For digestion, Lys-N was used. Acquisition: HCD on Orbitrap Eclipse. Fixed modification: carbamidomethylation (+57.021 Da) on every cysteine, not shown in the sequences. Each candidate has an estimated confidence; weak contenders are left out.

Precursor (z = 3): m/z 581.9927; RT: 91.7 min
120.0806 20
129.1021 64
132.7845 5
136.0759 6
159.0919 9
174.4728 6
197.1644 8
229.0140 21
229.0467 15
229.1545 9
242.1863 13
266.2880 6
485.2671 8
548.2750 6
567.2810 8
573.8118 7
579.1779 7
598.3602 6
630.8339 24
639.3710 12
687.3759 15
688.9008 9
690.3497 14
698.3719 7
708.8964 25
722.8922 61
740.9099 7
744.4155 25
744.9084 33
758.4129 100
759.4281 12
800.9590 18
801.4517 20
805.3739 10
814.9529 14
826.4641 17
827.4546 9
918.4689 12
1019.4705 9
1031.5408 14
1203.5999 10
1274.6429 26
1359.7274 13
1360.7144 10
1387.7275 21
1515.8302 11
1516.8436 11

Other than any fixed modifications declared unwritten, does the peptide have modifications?
No reportable modification.

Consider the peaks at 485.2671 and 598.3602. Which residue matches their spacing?
Peak-to-peak difference 113.0931; matches leucine or isoleucine (L/I), residue mass 113.0841.

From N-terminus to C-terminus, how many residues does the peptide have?
16 residues in total.

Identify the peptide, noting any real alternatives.
KLGGEILDYRDLAALP
Confidence: 0.99
Other candidates: none

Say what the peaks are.
229.1545 = y2, 573.8118 = y10^2+, 242.1863 = b2, 485.2671 = b5, 598.3602 = b6, 826.4641 = b8, 630.8339 = b11^2+, 687.3759 = b12^2+, 722.8922 = b13^2+, 1515.8302 = b14, 758.4129 = b14^2+, 814.9529 = b15^2+, 136.0759 = immonium Y, 1516.8436 = b14 isotope